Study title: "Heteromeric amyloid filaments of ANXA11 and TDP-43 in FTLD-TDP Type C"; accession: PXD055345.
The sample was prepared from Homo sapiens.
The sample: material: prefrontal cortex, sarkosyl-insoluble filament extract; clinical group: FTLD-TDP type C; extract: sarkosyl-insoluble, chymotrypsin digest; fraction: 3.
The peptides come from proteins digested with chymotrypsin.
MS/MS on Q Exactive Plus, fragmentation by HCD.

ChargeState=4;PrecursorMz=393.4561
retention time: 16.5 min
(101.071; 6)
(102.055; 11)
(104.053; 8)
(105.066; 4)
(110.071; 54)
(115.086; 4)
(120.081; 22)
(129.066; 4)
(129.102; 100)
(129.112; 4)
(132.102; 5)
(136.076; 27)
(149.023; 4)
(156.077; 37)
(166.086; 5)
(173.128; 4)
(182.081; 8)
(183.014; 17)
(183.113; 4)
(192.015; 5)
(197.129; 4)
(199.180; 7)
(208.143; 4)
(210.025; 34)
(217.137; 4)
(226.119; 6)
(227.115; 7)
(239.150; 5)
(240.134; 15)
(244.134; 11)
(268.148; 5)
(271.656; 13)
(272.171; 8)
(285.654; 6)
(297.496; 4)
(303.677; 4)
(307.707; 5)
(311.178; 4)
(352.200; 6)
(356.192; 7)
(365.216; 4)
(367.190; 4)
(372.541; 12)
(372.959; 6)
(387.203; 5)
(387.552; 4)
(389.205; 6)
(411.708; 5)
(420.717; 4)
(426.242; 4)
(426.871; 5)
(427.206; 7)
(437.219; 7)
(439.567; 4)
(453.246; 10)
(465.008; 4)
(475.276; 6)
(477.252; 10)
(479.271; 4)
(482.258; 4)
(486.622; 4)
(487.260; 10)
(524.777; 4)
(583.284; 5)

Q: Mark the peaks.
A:
y1 +H: 156.08
y2 +A: 227.12
y5 +EQV: 583.28
y6^2 +K: 356.19
y7^2 +E: 420.72
y8^2 +L: 477.25
b4: 487.26
b4^2: 244.13
y4-NH3: 437.22
y7-H2O^2: 411.71
a1: 129.11
precursor-NH3^4: 389.21
imm. Q: 101.07
imm. E: 102.06
imm. M: 104.05
imm. H: 110.07

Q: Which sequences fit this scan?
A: RKSDMLEKEQVAH
How sure: 99%